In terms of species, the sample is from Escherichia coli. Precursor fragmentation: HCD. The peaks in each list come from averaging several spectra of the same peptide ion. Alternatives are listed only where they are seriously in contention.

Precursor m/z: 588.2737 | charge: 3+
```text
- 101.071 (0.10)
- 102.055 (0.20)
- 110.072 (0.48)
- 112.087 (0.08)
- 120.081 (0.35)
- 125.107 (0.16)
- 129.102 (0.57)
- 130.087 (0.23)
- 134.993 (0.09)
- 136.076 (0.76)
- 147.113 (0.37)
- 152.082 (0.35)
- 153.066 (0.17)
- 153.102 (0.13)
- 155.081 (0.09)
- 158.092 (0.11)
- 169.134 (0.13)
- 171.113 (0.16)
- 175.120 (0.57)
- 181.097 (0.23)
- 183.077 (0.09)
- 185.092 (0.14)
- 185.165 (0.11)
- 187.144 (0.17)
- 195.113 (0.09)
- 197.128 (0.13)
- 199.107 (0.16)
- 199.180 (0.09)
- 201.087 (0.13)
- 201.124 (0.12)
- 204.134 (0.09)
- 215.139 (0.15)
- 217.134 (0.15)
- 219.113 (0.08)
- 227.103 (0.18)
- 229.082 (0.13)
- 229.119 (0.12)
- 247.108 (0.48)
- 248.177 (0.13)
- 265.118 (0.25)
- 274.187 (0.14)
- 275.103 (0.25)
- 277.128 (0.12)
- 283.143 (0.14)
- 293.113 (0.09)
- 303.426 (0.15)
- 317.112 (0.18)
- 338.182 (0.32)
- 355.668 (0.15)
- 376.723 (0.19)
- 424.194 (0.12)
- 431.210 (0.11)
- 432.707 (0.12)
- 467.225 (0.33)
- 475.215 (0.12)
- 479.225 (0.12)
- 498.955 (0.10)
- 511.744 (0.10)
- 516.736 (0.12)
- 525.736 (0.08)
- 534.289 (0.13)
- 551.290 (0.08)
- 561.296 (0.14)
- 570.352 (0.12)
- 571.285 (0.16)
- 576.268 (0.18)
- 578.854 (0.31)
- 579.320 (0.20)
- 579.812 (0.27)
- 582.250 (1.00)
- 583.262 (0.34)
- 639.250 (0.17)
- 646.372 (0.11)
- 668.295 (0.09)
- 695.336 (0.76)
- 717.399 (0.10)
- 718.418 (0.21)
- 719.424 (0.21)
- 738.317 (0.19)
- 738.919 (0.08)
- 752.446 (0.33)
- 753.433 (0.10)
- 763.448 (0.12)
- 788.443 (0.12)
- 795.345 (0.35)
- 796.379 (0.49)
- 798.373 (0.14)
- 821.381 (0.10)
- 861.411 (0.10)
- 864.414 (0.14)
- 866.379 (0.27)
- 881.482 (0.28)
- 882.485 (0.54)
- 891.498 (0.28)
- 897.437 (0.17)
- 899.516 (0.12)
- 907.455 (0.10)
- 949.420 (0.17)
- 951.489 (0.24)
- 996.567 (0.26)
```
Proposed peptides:
1. GELH[Acetyl]C[Carbamidomethyl]VGATTLDEYR - 0.99
Calculated mass: 1761.7992 Da; Share of listed intensity explained: 35%; Bonds covered: 11 of 14; Order not shown by the fragments: G1-H4
Matched peaks: immonium E = 102.055; immonium H = 110.072; immonium R-NH3 = 112.087; immonium Y = 136.076; y1-NH3 = 158.092; y1 = 175.120; y2 = 338.182; internal TTLD = 431.210; y3 = 467.225; b9-H2O++ = 475.215; b4 = 479.225; b10-H2O++ = 525.736; y4 = 582.250; y4 isotope = 583.262; b5 = 639.250; y5 = 695.336; b6 = 738.317; b7 = 795.345; y6 = 796.379; b8 = 866.379; y7 = 897.437; b9-H2O = 949.420